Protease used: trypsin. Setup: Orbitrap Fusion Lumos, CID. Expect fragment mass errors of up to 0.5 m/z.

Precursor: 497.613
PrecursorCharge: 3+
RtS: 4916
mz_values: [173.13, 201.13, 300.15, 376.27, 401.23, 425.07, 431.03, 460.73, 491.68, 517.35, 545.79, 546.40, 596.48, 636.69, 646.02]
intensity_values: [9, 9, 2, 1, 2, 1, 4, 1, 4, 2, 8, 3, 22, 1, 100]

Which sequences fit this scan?
TVVTGIEMFHK[TMT6plex] (confidence 99%)

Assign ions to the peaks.
- a2, 173.13
- b2, 201.13
- b3, 300.15
- y1, 376.27
- b4, 401.23
- y9+++, 431.03
- parent-H2O+++, 491.68
- y6++, 517.35
- y7++, 545.79
- y8++, 596.48
- y9++, 646.02

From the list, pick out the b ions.
b2, b3 and b4.

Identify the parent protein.
Elongation factor Tu, mitochondrial (TUFM, P49411), residues 304 to 314.

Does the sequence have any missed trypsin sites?
No site was missed.

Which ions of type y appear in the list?
y1, y6, y7, y8 and y9.